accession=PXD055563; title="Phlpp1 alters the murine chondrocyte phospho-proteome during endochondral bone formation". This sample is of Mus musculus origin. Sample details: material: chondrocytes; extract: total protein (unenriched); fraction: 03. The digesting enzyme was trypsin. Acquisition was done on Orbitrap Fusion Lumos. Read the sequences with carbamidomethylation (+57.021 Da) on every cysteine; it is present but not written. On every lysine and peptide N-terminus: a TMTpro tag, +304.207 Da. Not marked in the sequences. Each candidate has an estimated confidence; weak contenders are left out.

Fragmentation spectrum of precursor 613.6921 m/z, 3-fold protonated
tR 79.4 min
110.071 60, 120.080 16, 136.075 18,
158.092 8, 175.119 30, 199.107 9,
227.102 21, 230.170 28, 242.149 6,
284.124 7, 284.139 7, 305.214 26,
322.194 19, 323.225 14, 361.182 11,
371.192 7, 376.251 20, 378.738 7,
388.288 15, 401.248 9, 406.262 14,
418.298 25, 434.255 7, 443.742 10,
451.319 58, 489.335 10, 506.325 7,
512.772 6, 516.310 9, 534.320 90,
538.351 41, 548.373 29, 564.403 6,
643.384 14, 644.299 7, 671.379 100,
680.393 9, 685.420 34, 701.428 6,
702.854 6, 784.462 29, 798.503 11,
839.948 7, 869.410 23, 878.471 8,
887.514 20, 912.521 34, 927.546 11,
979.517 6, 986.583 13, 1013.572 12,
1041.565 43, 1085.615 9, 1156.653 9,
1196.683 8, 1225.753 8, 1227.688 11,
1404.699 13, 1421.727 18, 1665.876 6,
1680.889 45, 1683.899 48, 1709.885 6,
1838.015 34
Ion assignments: 451.319 y1, 538.351 y2, 685.420 y3, 798.503 y4, 927.546 y5, 406.262 b1, 534.320 b2, 671.379 b3, 784.462 b4, 912.521 b5, 1041.565 b6, 516.310 b2-H2O, 512.772 b6-NH3^2, 506.325 a2, 643.384 a3, 1013.572 a6, 242.149 internal LQ, 371.192 internal LQE, 110.071 imm(H), 120.080 imm(F), 305.214 tag ion
Peptide: TQHLQELFSK
Assignment confidence: near certain
Alternative assignments: none
Modifications: only the fixed ones
Molecular formula: C71[13C]14H137N17[15N]4O23
Calculated monoisotopic mass: 1838.0547 Da
Precursor mass error: -0.1 ppm
Bonds covered: 9 of 9
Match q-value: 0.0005
Measured neutral mass: 1838.054 Da